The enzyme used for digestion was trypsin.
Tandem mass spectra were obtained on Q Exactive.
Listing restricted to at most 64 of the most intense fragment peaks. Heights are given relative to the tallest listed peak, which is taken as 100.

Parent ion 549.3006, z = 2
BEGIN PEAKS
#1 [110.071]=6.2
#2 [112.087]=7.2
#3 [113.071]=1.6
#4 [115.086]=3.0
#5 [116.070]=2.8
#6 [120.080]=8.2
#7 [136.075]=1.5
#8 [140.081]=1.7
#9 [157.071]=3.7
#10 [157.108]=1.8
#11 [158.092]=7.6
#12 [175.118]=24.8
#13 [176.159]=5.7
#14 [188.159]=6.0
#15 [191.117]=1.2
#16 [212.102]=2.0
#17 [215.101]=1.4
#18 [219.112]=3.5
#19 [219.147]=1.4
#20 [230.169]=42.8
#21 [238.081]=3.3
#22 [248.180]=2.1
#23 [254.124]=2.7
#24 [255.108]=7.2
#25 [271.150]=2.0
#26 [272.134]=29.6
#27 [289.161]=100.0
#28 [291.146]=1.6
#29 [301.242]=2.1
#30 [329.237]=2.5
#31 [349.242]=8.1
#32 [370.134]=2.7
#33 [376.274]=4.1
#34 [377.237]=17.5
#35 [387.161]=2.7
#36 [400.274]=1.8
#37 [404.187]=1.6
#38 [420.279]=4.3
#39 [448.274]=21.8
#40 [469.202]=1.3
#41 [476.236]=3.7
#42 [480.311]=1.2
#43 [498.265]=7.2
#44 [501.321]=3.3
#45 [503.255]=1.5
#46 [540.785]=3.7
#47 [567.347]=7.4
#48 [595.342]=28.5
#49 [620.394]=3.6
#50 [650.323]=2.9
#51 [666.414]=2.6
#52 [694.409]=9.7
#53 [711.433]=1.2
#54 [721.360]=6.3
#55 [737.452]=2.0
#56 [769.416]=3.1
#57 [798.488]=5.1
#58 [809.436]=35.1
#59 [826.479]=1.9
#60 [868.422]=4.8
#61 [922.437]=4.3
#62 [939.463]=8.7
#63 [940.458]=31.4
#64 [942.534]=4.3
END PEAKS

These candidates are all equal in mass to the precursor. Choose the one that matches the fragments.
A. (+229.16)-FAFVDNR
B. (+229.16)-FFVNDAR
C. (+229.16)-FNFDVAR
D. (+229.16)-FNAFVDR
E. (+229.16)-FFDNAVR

Candidate A.

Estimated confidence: very high
What each peak is: immonium R-NH3 (112.087), immonium F (120.080), y_1-H2O (157.108), y_1-NH3 (158.092), y_1 (175.118), internal AF-CO (191.117), internal VD (215.101), internal AF (219.112), intact tag (230.169), y_2-H2O (271.150), y_2-NH3 (272.134), y_2 (289.161), a_1 (349.242), b_1 (377.237), y_3-NH3 (387.161), y_3 (404.187), a_2 (420.279), b_2 (448.274), y_4 (503.255), precursor-NH3++ (540.785), a_3 (567.347), b_3 (595.342), y_5 (650.323), a_4 (666.414), b_4 (694.409), y_6 (721.360), b_5 (809.436)